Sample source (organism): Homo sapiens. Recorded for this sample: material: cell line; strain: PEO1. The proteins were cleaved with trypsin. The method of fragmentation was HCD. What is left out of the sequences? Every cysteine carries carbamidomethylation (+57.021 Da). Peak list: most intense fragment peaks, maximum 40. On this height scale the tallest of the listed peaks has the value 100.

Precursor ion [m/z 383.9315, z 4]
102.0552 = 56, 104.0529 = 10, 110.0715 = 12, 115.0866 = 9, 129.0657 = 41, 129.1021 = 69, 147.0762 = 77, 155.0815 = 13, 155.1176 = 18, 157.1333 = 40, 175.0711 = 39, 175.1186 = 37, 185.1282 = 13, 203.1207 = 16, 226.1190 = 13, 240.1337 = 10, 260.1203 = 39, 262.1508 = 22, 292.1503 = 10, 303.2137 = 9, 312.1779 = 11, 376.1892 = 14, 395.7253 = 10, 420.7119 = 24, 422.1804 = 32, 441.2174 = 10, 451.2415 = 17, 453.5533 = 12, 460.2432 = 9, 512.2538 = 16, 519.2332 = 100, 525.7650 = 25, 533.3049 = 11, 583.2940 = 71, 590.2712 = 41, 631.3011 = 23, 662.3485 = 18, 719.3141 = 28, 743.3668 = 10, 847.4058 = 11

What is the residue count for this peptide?
14 residues in total.

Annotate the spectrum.
175.1186 → y1
262.1508 → y2
422.1804 → y3
519.2332 → y4
260.1203 → y4++
590.2712 → y5
719.3141 → y6
847.4058 → y7
631.3011 → y11++
453.5533 → y12+++
175.0711 → b2
147.0762 → a2
155.0815 → int(PG)
102.0552 → immonium E

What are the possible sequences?
1. SSPGNKDKEAPCSR - 0.99

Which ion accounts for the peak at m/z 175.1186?
The peak at m/z 175.1186 is assigned to y1, which represents the last residue (R), charge 1+.

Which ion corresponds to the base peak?
Identity of m/z 519.2332: y4 - the last 4 residues (PCSR), charge 1+.

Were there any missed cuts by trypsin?
The count is 2, after K6 and K8.

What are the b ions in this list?
b2.